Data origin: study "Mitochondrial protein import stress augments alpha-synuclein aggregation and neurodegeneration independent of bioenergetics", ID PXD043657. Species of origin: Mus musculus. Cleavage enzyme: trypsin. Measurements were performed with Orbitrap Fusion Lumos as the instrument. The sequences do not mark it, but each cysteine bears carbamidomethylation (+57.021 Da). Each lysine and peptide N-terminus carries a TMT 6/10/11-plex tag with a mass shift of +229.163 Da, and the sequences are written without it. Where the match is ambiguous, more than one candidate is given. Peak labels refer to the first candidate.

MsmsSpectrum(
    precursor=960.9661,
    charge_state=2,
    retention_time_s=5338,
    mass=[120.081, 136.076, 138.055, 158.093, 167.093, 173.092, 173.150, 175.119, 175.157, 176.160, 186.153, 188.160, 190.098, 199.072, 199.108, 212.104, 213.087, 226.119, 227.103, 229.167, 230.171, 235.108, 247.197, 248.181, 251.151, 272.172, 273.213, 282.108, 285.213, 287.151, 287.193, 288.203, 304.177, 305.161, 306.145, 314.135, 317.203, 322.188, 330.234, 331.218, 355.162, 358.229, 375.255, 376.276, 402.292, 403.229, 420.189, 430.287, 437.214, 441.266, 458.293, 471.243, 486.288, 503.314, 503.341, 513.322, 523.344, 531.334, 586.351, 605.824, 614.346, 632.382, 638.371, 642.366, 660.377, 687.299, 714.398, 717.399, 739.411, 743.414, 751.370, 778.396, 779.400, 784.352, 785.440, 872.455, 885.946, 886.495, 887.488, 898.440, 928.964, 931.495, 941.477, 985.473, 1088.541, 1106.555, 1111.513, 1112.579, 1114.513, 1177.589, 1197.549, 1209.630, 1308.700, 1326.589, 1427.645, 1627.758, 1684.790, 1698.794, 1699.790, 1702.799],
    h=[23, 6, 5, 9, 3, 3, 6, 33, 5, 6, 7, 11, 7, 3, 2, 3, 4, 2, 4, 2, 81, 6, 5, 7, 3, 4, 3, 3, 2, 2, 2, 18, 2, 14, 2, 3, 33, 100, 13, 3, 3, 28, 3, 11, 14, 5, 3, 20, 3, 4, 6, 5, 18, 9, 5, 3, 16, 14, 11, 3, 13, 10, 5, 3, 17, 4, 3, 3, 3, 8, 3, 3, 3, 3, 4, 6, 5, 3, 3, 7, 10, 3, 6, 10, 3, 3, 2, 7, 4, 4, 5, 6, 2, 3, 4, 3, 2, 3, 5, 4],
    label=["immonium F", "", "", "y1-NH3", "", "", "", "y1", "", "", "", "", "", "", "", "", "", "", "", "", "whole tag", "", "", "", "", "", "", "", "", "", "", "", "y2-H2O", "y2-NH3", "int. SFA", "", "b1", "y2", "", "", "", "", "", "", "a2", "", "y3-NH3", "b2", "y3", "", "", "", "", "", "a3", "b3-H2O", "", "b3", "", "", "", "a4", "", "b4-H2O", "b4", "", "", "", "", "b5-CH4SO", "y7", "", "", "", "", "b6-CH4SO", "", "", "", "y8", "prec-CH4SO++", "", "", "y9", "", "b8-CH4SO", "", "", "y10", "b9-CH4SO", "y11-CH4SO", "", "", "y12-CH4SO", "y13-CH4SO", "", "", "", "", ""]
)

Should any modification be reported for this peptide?
Yes, the peptide carries oxidation on M5.

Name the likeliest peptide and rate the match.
{"SITEM[Oxidation]ESFAATADFR": 0.99}